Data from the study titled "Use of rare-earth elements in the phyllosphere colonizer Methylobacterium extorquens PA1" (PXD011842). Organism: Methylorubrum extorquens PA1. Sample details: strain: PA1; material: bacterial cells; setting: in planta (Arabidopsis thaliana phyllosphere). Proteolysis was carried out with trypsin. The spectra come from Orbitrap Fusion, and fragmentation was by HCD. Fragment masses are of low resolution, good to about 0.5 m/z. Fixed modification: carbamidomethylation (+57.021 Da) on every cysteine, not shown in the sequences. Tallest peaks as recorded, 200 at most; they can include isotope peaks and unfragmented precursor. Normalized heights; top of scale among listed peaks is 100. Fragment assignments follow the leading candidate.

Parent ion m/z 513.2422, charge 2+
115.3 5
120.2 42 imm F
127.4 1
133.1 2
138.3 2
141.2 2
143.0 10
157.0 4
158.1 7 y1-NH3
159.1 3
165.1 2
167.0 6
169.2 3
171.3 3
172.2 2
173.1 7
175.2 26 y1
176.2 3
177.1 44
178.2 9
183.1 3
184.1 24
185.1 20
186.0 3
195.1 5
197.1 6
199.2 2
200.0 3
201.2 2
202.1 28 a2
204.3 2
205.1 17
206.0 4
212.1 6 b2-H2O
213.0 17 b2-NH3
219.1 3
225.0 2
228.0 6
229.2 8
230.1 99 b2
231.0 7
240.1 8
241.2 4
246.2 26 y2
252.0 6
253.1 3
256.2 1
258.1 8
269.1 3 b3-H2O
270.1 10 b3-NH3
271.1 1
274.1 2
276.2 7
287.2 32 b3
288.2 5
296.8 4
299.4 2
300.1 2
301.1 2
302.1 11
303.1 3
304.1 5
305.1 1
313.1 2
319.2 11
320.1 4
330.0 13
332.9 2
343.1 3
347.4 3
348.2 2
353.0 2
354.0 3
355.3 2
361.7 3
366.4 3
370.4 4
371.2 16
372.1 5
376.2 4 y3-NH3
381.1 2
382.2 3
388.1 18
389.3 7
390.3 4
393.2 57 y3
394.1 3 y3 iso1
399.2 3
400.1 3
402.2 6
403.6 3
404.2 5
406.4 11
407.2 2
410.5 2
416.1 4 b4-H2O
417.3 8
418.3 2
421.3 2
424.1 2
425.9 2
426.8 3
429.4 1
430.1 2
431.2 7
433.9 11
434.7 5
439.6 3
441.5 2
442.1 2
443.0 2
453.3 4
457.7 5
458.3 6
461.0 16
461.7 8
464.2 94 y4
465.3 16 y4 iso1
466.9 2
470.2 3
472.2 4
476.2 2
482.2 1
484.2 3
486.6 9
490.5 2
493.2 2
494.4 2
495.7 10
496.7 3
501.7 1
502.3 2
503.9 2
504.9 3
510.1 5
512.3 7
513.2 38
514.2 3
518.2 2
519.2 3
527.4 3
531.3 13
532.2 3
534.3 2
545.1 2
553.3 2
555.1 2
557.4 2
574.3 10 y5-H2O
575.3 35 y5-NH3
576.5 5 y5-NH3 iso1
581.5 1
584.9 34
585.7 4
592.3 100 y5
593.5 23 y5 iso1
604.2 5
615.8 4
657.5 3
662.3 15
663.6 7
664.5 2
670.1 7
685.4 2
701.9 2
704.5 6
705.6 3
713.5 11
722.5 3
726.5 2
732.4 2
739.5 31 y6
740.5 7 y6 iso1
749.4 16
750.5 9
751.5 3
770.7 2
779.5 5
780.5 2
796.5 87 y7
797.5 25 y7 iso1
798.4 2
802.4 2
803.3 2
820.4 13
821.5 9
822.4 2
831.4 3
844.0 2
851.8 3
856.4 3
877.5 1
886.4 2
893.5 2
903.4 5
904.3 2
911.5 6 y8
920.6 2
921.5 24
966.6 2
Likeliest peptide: NDGFQAFAR (confident)
Mods: none
Chemical formula: C45H64N14O14
Theoretical neutral mass: 1024.4726 Da
Precursor error: -2.7 ppm
Matched intensity: 47%
Cleavages seen: 8 of 8
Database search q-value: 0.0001
Taxon: Methylorubrum extorquens
Measured neutral mass: 1024.470 Da
Stretches of unproven order: none